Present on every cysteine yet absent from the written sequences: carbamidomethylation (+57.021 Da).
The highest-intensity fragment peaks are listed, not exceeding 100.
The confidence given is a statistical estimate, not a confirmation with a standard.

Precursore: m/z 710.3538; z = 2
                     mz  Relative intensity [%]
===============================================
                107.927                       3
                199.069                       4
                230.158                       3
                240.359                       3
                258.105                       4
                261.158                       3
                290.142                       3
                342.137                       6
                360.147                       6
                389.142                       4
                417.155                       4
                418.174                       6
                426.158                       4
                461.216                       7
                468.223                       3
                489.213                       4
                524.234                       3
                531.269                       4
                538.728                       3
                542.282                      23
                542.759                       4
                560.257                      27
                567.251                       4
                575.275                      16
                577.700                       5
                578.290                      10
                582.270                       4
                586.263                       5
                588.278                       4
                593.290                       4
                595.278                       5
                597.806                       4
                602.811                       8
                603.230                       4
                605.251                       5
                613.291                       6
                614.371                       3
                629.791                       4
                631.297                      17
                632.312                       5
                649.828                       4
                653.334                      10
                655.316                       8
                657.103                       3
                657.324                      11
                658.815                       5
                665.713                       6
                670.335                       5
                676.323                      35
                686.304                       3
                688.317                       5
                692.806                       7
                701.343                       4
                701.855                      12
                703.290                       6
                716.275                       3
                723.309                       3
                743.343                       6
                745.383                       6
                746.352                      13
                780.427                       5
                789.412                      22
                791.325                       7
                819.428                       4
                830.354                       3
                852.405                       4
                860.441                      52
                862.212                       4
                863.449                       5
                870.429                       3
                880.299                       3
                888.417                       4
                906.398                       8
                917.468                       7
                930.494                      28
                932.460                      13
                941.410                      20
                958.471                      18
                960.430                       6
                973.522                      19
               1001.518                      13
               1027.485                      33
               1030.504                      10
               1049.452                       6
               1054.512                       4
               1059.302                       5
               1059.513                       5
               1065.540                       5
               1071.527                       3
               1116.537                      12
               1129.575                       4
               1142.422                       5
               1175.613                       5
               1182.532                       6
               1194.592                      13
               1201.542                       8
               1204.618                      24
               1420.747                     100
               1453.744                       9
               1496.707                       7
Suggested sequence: SQSGSLAITGEVDR
Confidence: confident
Formula: C57H98N18O24 | Mass error: -5.0 ppm | Matched intensity: 29% | Cleavages seen: 8 of 13 | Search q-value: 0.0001 | Protein's organism: Periconia digitata | Precursor neutral mass: 1418.693 Da | Specificity: one end was not made by the enzyme | Order taken from the database: S1-Q2, S3-G4, G10-V12, D13-R14
Assigned peaks: y2 = 290.14, y5 = 575.28, y6 = 676.32, y7 = 789.41, y8 = 860.44, y9 = 973.52, y12 = 1204.62, y12++ = 602.81, b4 = 360.15, b6 = 560.26, b7 = 631.30, b2-NH3 = 199.07, b4-H2O = 342.14, b7-H2O = 613.29, p-H2O++ = 701.34, p-NH3++ = 701.86

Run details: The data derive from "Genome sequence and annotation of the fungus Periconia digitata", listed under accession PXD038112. Sample organism: Periconia digitata. The sample: strain: Y3 (CNCM I-4278); material: mycelium. Peptides were generated by digestion with trypsin. The spectra were recorded on timsTOF Pro.